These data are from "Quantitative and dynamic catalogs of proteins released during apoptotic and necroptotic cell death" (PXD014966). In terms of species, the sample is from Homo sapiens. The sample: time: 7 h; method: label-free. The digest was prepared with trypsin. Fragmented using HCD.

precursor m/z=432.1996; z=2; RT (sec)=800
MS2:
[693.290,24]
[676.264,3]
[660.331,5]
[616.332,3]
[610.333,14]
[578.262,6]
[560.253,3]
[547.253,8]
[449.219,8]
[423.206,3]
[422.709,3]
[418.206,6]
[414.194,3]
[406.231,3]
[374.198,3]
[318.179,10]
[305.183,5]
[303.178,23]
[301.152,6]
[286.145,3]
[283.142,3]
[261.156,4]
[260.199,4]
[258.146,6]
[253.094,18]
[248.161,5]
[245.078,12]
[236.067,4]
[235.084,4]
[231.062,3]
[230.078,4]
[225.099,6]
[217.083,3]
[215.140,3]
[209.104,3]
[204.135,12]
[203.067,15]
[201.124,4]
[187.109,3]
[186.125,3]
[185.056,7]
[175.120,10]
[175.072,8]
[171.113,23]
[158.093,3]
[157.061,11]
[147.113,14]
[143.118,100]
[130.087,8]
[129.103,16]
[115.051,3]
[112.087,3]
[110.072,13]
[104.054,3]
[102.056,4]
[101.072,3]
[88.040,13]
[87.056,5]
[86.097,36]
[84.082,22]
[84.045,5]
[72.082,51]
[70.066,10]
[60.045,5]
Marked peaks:
ion	m/z
y1 +K	147.113
y2 +G	204.135
y3 +N	318.179
y4 +M	449.219
y5 +E	578.262
y6 +D	693.290
b2 +AV	171.113
y1-H2O	129.103
y1-NH3	130.087
y2-H2O	186.125
y2-NH3	187.109
y3-NH3	301.152
y5-H2O	560.253
y6-NH3	676.264
a2	143.118
a3	258.146
int DE-CO	217.083
int DE	245.078
immonium V	72.082
immonium E-H2O	84.045
immonium K-NH3	84.082
immonium N	87.056
immonium D	88.040
immonium E	102.056
immonium M	104.054
Interpretation: AVDEMNGK, 99%
PTMs: none
Formula: C34H58N10O14S
Calculated mass: 862.3855 Da
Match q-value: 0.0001
Precursor neutral mass: 862.385 Da
Order taken from the database: A1-V2